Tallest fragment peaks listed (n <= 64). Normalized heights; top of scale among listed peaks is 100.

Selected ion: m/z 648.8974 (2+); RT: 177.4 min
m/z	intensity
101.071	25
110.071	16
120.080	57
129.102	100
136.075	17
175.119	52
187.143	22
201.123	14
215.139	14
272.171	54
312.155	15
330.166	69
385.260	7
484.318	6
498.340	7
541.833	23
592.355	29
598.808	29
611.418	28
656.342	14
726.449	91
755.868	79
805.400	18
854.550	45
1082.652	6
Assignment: LTDLKDLLLPR
Reliability: fair, 70%
Alternative assignments: LTDLKDLILPR [speculative, 25%]
Matched peaks (top candidate): 175.119 -> y1, 272.171 -> y2, 498.340 -> y4, 611.418 -> y5, 726.449 -> y6, 854.550 -> y7, 484.318 -> y8²⁺, 1082.652 -> y9, 541.833 -> y9²⁺, 592.355 -> y10²⁺, 215.139 -> b2, 330.166 -> b3, 312.155 -> b3-H2O, 187.143 -> a2

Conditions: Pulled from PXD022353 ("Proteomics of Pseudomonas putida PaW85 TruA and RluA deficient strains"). Biological source: Pseudomonas putida KT2440. Digestion enzyme: trypsin. Measurements were performed with LTQ Orbitrap XL as the instrument.